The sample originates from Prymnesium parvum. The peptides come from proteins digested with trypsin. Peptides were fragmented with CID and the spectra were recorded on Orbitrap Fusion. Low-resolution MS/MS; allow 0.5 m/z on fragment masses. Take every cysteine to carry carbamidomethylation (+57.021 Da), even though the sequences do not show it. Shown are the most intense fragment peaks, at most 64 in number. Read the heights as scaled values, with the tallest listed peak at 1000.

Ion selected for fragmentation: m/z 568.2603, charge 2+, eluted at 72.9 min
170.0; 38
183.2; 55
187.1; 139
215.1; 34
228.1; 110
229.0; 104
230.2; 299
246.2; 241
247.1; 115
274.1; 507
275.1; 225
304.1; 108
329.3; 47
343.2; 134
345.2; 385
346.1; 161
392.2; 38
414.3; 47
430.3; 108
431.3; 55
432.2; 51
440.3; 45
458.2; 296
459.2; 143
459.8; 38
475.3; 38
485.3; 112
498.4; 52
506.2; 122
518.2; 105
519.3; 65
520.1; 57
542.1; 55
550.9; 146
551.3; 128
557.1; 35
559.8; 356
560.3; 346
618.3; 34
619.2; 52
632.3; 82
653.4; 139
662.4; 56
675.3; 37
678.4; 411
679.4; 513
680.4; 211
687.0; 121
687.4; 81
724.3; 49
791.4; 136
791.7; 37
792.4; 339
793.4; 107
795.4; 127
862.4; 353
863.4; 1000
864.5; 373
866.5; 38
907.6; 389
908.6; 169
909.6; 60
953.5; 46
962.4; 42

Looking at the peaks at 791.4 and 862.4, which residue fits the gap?
Gap of 71.0 observed, consistent with residue mass 71.0 for alanine (A).

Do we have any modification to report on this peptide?
Nope.

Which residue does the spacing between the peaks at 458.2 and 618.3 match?
Gap 160.1: cysteine (C) with carbamidomethylation, residue mass 160.0.

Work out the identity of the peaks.
304.1  y2
518.2  y4
678.4  y5
791.4  y6
862.4  y7
274.1  b2
345.2  b3
458.2  b4
618.3  b5
440.3  b4-H2O
246.2  a2

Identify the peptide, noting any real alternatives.
SWAICDVER
Est. probability: 99%

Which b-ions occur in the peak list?
b2, b3, b4 and b5.

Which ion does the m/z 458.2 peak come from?
For m/z 458.2, the assignment is b4: the first 4 residues (SWAI), charge 1+.

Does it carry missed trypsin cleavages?
No missed cleavages.